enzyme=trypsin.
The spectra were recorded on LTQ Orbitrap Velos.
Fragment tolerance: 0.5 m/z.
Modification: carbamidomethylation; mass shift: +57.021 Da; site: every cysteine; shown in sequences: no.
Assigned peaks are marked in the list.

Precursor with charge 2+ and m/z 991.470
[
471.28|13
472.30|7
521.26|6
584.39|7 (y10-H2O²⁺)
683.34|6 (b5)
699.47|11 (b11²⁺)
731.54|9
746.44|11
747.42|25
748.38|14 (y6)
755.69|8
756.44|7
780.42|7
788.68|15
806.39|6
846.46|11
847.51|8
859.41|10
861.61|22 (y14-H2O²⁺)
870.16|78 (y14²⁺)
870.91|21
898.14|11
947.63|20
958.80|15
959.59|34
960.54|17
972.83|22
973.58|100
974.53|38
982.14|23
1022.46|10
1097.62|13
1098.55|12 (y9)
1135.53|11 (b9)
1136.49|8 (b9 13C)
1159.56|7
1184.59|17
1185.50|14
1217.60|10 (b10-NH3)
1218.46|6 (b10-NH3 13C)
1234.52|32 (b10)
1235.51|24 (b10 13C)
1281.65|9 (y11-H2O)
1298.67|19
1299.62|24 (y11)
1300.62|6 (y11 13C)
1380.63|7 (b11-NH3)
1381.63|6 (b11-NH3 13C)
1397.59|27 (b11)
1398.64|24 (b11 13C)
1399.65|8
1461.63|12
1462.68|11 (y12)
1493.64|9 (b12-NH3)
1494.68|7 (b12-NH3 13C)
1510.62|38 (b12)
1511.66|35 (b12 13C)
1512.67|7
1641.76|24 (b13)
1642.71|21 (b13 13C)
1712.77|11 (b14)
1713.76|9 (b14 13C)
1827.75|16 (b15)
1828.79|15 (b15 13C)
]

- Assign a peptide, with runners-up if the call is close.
  LEYNYNSHNVYIMADK[+8.0142]
Confidence: good, 90%

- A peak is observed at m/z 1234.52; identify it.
  The signal at m/z 1234.52 corresponds to b10, namely the first 10 residues (LEYNYNSHNV), charge 1+.

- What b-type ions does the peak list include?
  b5, b9, b10, b11, b12, b13, b14 and b15.